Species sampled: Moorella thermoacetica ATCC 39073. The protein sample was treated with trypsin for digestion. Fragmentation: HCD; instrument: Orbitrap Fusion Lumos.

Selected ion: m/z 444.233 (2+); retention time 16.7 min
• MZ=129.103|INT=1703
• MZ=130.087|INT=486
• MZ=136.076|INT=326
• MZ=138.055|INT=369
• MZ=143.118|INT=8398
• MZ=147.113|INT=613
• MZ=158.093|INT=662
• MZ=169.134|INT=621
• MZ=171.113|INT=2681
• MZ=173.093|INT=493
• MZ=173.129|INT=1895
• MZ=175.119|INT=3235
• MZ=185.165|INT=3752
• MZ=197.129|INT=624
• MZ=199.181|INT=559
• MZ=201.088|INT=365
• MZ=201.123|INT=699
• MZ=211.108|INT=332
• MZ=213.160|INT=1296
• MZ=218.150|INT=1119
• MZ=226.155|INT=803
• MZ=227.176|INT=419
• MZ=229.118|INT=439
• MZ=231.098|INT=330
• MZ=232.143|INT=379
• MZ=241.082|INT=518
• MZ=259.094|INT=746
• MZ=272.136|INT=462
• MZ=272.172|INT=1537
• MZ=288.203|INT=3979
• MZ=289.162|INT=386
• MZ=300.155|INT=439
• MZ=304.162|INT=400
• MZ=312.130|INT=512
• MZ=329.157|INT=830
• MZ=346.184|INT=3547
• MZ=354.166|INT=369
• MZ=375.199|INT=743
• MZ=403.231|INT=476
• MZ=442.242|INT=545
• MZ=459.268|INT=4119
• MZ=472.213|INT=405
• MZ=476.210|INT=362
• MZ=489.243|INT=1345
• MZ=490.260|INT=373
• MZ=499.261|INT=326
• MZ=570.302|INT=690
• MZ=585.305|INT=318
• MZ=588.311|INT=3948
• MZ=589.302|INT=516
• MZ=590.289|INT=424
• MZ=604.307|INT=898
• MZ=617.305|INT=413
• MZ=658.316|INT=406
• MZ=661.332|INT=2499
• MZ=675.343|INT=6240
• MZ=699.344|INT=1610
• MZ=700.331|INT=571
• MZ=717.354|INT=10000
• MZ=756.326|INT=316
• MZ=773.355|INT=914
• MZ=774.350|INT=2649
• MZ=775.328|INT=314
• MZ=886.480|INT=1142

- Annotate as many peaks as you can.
  143.118 a2 | 158.093 y1-NH3 | 171.113 b2 | 175.119 y1 | 201.123 internal VE-CO | 211.108 internal VE-H2O | 229.118 internal VE | 231.098 internal EE-CO | 241.082 internal EE-H2O | 259.094 internal EE | 272.136 y2-NH3 | 289.162 y2 | 300.155 b3 | 329.157 y3-NH3 | 346.184 y3 | 442.242 y4-NH3 | 459.268 y4 | 570.302 y5-H2O | 588.311 y5 | 699.344 y6-H2O | 700.331 y6-NH3 | 717.354 y6

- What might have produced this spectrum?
  1) AVEELGNR: very high, 99%
Likely interfering peptide: IVANSDIR [z=2] - 213.160 b2 | 288.203 y2 | 403.231 y3 | 490.260 y4 | 604.307 y5 | 675.343 y6